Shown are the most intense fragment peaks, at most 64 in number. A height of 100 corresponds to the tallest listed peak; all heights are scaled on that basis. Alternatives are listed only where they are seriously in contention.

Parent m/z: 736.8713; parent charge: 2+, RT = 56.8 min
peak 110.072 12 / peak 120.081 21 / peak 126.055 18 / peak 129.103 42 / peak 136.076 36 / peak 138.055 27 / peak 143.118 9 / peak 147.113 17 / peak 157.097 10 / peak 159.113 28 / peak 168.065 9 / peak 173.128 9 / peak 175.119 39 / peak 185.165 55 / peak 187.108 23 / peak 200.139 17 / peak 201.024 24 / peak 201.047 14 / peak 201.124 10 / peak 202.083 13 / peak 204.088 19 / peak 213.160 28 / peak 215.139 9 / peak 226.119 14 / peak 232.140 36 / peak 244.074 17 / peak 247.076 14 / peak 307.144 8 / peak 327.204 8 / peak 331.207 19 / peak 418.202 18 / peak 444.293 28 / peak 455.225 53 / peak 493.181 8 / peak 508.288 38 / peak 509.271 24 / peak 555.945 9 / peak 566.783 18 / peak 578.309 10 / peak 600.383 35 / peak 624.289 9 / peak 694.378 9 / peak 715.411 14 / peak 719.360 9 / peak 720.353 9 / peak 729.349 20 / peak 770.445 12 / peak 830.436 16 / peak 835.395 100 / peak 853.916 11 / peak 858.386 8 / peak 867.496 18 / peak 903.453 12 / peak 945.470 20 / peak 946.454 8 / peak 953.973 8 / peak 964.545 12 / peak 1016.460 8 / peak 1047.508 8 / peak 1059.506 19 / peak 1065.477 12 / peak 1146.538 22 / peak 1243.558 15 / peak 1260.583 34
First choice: LVNSNDDDGVLVGR
Probability: 0.99
Modified residues: none
Formula: C60H101N19O24
Monoisotopic mass: 1471.7267 Da
Error: +0.9 ppm
Intensity explained: 31%
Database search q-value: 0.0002
Source protein: Transglutaminase N-terminal domain-containing protein (GEV33_002824, A0A8J6LIC6)
Stretches of unproven order: L1-V2, G9-V10
Fragment matches: y1 at 175.119, y2 at 232.140, y3 at 331.207, y4 at 444.293, y6 at 600.383, y7 at 715.411, y8 at 830.436, y9 at 945.470, y10 at 1059.506, y11 at 1146.538, y12 at 1260.583, b2 at 213.160, b3 at 327.204, y12-NH3 at 1243.558, a2 at 185.165

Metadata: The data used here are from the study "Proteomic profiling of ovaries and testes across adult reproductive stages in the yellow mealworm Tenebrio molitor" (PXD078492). This one is from Tenebrio molitor. Sample conditions: material: ovary; time: 1 days post-eclosion. The proteins had been digested by trypsin. Mass spectrometer Q Exactive HF, fragmentation HCD.